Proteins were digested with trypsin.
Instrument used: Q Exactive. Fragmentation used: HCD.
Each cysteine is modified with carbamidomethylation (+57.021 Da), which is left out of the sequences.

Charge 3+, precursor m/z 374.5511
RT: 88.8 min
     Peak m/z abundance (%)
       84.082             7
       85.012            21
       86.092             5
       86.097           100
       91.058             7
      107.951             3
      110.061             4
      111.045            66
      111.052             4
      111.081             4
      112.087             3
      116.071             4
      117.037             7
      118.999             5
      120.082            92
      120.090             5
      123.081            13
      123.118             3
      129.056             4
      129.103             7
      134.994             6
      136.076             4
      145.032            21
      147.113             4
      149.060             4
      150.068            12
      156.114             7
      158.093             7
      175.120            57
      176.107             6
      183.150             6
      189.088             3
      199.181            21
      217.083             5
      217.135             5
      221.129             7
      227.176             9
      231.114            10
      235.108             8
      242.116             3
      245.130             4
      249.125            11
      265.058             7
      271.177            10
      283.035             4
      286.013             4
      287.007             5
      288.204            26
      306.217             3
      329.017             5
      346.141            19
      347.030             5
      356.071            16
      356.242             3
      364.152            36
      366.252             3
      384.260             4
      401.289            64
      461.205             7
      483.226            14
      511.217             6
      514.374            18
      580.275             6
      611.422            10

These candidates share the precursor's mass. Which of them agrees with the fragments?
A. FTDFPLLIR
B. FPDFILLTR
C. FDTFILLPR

Select A (FTDFPLLIR).

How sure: 99%
Identified fragments:
- y1, 175.120
- y2, 288.204
- y3, 401.289
- y4, 514.374
- y5, 611.422
- y5++, 306.217
- b2, 249.125
- b3, 364.152
- b4, 511.217
- y1-NH3, 158.093
- y2-NH3, 271.177
- y3-NH3, 384.260
- b2-H2O, 231.114
- b3-H2O, 346.141
- a2, 221.129
- a4, 483.226
- int TD-CO, 189.088
- int LL-CO, 199.181
- int TD, 217.083
- int FP-CO, 217.135
- int LL, 227.176
- int FP, 245.130
- int TDFP, 461.205
- immonium L/I, 86.097
- immonium R-NH3, 112.087
- immonium F, 120.082